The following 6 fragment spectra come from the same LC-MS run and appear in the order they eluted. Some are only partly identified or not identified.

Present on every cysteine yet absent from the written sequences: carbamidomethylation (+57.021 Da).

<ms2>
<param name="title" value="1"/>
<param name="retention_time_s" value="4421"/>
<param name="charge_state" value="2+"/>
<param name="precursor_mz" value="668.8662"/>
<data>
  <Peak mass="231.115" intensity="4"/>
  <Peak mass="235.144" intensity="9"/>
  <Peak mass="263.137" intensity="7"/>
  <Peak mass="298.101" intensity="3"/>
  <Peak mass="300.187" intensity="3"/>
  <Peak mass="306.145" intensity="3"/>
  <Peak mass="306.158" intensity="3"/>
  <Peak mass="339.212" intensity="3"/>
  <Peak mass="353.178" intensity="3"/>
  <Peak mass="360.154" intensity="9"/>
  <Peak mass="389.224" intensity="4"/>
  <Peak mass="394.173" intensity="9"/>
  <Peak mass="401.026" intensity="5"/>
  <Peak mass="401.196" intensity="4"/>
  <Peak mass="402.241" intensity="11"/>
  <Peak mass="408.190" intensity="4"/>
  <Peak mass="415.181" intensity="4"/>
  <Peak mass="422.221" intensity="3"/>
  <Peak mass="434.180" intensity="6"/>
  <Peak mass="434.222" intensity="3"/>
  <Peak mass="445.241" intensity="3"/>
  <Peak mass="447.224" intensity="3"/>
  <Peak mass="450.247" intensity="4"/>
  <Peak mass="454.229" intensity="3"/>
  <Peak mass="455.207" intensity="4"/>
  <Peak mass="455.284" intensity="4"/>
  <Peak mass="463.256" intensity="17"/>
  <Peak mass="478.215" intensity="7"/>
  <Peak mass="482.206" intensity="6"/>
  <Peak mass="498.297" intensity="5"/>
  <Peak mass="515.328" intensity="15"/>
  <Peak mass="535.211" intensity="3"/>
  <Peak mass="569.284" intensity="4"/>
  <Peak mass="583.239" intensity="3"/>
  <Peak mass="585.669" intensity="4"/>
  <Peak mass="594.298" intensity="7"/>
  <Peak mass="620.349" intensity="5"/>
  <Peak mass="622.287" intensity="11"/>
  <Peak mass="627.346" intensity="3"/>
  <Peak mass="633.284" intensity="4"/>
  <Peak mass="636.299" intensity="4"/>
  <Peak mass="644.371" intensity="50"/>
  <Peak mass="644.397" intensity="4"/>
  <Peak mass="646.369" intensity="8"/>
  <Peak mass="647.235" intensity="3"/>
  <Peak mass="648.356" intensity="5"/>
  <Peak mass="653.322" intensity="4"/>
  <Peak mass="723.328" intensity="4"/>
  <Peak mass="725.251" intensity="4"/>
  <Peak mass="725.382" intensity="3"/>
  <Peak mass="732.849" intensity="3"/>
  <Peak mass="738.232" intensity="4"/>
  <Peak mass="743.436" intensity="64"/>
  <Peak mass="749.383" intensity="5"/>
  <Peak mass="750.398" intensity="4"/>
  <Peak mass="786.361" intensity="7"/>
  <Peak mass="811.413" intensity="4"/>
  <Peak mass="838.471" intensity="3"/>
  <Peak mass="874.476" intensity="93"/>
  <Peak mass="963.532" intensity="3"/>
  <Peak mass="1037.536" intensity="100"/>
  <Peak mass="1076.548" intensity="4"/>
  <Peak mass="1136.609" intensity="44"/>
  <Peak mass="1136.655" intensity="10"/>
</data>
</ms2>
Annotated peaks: 231.12 (int(MV)), 235.14 (int(VY-CO)), 263.14 (int(VY)), 300.19 (b3), 360.15 (int(MVE)), 402.24 (y3), 445.24 (b4-H2O), 455.28 (int(VEIL)), 463.26 (b4), 498.30 (y4-NH3), 515.33 (y4), 594.30 (b5), 627.35 (y5-NH3), 644.37 (y5), 743.44 (y6), 874.48 (y7), 1037.54 (y8), 1136.61 (y9)
Suggested sequence: TVVYMVEILNR
Confidence: 99%
Elemental formula: C60H101N15O17S

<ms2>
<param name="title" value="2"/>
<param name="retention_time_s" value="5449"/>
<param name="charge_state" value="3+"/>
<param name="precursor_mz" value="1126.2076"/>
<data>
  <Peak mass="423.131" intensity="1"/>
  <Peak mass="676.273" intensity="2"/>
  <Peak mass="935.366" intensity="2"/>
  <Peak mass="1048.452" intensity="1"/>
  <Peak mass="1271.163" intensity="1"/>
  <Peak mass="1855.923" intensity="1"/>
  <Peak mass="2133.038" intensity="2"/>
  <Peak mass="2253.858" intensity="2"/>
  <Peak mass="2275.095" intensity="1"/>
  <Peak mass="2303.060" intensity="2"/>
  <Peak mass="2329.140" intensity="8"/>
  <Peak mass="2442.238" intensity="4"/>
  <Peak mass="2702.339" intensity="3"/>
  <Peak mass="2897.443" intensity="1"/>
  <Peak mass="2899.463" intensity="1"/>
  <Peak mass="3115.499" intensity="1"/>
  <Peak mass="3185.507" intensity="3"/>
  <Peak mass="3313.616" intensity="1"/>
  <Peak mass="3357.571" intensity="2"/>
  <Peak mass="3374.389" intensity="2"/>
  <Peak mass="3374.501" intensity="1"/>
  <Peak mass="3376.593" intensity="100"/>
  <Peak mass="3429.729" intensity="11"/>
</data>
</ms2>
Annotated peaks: 423.13 (b3), 676.27 (b6), 935.37 (b8), 1048.45 (b9), 1271.16 (y22²⁺), 2133.04 (y18), 2303.06 (b20), 2329.14 (y20), 2442.24 (y21), 2897.44 (y25), 3376.59 (precursor)
Suggested sequence: FDCGPVCVLPVFMKPGQCPIPEM(+15.99)IPLCAK
Confidence: 75%
Not ruled out: FDCGPVCVLPVFM(+15.99)KPGQCPIPEMIPLCAK [15%]

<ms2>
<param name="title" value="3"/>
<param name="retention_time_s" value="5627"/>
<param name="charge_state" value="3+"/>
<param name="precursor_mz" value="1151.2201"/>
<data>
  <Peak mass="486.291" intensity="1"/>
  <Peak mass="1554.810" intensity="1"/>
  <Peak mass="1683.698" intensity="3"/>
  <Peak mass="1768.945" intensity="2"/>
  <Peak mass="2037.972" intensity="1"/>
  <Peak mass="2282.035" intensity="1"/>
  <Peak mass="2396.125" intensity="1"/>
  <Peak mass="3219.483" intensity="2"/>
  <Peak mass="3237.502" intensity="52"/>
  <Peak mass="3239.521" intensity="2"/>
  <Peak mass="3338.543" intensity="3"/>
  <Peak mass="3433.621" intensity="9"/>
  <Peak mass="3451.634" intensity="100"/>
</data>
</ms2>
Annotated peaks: 486.29 (y4), 1683.70 (y14), 1768.95 (b15), 2037.97 (y17), 2282.04 (y19), 3219.48 (y27-H2O), 3237.50 (y27), 3338.54 (y28), 3451.63 (precursor)
Suggested sequence: LTPENNFQILEDIKIPDDQDYFSDDPLEK
Confidence: 60%

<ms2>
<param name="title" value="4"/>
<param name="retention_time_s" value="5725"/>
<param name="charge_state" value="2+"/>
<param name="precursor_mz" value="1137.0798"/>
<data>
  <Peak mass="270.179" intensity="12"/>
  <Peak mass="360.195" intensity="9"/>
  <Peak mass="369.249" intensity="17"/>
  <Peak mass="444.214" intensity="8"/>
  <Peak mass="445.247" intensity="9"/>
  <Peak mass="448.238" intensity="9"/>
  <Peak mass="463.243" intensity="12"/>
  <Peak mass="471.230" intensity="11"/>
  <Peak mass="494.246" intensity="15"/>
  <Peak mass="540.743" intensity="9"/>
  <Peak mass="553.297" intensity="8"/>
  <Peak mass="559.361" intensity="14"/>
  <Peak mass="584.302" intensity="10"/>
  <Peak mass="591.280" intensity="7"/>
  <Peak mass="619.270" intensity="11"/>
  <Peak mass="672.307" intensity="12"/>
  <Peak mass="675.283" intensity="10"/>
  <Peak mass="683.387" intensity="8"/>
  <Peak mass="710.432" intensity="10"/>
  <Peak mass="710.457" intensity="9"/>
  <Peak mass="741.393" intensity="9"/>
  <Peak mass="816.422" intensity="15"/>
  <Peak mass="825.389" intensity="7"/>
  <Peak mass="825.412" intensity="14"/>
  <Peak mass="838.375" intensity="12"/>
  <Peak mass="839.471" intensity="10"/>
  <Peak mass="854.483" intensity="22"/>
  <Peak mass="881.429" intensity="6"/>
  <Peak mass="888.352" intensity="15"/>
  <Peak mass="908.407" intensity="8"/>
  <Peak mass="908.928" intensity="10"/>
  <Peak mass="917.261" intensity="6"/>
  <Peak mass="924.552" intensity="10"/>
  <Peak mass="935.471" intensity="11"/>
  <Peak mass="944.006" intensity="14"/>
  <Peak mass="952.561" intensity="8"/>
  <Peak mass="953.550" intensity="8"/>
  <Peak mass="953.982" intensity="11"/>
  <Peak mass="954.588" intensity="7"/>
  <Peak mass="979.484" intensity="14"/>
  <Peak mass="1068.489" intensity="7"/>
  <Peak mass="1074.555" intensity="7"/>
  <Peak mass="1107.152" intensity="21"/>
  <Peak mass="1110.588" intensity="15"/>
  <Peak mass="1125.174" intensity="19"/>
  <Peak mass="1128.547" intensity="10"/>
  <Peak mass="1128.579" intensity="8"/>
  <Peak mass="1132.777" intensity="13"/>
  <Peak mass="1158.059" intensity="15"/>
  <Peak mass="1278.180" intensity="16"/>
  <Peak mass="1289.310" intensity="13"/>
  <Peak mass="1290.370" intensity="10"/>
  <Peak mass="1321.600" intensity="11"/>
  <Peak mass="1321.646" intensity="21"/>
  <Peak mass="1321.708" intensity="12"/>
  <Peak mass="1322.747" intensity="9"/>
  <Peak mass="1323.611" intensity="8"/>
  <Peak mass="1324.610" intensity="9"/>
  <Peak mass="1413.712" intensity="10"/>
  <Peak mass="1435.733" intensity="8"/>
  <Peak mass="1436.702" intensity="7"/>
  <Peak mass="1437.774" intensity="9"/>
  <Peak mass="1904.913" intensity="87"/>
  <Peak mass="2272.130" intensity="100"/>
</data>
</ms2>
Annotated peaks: 270.18 (b3), 360.20 (y3), 369.25 (b4), 710.43 (b7), 839.47 (b8), 924.55 (a9), 952.56 (b9), 1128.58 (precursor-NH3²⁺), 1321.60 (y11), 1904.91 (y16)
Suggested sequence: VVAVPLMEIPEDTSFWVGQR
Confidence: 90%
Elemental formula: C104H161N25O30S

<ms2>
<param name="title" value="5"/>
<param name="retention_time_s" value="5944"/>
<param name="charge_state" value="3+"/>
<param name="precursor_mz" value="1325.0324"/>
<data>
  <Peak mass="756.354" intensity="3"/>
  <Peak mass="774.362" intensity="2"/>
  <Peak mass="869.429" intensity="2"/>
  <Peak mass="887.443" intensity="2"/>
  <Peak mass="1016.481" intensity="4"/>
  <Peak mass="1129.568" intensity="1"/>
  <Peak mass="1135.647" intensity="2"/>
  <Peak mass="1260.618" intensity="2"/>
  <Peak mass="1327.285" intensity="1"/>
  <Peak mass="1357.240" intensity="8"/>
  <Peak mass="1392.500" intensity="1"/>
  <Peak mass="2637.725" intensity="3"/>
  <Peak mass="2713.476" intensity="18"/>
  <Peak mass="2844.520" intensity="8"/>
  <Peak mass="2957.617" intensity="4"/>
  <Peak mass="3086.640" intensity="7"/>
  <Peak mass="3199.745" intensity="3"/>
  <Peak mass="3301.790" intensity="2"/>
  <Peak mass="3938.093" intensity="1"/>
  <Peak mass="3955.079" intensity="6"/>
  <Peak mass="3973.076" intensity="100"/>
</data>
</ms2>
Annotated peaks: 756.35 (b9-H2O), 774.36 (b9), 869.43 (b10-H2O), 887.44 (b10), 1016.48 (b11), 1129.57 (b12), 1260.62 (b13), 1357.24 (y24²⁺), 2713.48 (y24), 2844.52 (y25), 2957.62 (y26), 3086.64 (y27), 3199.75 (y28), 3973.08 (precursor)
Suggested sequence: GTEAAAATTIEIMPM(+15.99)SLPDSVILNRPFLVLIVEDTTK
Confidence: 60%

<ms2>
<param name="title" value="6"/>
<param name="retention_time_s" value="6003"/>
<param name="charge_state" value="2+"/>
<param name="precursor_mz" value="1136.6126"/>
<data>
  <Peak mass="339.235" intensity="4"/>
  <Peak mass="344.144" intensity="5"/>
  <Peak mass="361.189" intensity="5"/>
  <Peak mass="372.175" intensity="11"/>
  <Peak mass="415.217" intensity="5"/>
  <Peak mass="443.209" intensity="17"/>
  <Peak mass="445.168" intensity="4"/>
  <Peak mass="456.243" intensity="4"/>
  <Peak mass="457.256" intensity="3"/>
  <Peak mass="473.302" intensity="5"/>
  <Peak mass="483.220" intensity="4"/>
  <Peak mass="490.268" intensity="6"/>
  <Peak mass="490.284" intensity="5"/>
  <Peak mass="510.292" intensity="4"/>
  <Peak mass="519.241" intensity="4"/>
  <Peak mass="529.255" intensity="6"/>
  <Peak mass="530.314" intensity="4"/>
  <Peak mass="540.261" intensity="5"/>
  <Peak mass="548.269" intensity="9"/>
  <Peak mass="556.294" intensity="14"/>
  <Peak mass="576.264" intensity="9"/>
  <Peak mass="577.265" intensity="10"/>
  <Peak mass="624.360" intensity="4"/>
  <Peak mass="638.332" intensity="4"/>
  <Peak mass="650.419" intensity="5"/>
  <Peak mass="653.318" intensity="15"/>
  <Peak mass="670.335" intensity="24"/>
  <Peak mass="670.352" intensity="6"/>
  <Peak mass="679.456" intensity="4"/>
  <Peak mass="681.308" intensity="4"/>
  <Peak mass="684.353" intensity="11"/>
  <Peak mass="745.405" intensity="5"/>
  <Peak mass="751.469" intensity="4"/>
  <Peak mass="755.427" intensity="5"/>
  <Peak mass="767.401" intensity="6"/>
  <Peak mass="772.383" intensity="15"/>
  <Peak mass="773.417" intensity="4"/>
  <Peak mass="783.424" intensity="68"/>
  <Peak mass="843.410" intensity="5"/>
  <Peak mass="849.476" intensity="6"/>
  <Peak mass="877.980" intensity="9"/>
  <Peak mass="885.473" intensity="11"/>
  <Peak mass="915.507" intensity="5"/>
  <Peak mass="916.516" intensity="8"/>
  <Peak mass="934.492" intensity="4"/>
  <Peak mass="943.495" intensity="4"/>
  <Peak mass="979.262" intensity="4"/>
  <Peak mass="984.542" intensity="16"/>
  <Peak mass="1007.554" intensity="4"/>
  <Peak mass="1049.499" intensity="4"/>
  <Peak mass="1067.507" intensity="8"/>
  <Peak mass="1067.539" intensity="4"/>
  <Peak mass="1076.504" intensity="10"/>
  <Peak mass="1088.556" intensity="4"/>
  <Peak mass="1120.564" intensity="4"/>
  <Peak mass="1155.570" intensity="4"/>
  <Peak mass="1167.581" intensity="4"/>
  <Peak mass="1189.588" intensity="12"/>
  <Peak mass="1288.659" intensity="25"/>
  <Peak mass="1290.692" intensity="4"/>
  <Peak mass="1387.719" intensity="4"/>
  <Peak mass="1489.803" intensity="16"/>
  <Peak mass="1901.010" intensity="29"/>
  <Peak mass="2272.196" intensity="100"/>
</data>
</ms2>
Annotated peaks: 372.18 (b3), 519.24 (b4), 548.27 (a5), 576.26 (b5), 772.38 (b7), 885.47 (b8), 984.54 (b9), 1007.55 (y19²⁺), 1076.50 (y10), 1189.59 (y11), 1288.66 (y12), 1387.72 (y13), 1901.01 (y18), 2272.20 (precursor)
Suggested sequence: EEIFGPVLVVLEADSLDDAIK
Confidence: 90%
Elemental formula: C103H166N22O35
Probable co-eluting peptide: DLDVINIPLLVTSEM(+15.99)LPAFR (2+, m/z 1136.61): 344.14 (b3), 443.21 (b4), 556.29 (b5), 670.34 (b6), 783.42 (b7), 1067.51 (y9), 1489.80 (y13)

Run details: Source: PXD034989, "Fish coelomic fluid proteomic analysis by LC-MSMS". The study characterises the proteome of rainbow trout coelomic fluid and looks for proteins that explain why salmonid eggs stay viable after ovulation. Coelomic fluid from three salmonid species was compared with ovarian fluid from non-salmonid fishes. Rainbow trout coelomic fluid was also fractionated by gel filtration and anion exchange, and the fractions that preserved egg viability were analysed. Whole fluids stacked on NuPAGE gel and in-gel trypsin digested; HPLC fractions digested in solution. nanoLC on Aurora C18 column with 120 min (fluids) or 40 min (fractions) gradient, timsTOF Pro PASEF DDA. Digested with trypsin. Instrument = timsTOF Pro.